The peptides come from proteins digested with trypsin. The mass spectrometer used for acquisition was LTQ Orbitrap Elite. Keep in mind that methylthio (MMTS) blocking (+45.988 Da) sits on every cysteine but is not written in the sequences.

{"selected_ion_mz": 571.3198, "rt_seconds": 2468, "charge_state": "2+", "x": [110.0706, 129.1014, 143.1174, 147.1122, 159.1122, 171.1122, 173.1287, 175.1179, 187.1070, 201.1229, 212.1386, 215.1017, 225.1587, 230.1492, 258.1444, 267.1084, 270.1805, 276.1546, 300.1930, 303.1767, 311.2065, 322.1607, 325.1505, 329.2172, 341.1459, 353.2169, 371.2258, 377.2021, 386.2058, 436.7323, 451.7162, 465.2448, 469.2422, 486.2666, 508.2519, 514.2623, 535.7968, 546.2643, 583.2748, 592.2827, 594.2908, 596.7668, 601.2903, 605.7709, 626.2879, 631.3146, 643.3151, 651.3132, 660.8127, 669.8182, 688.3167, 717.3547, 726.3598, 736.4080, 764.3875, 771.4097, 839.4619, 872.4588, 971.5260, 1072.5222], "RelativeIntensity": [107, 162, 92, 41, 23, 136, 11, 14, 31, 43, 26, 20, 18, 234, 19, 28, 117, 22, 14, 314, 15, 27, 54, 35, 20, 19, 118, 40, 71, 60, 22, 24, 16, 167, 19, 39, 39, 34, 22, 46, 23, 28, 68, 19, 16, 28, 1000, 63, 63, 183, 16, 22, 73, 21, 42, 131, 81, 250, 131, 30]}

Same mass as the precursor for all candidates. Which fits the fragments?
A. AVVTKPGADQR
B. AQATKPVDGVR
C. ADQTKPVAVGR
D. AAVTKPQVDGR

A = AVVTKPGADQR.

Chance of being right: 99%
What each peak is:
175.1179 y1
303.1767 y2
546.2643 y5
643.3151 y6
322.1607 y6(2+)
771.4097 y7
386.2058 y7(2+)
872.4588 y8
436.7323 y8(2+)
971.5260 y9
486.2666 y9(2+)
535.7968 y10(2+)
171.1122 b2
270.1805 b3
371.2258 b4
839.4619 b9
626.2879 y6-NH3
377.2021 y7-H2O(2+)
353.2169 b4-H2O
143.1174 a2
173.1287 internal VT-CO
201.1229 internal VT
212.1386 internal TK-H2O
230.1492 internal TK
300.1930 internal VVT
311.2065 internal VTK-H2O
329.2172 internal VTK
341.1459 internal PGAD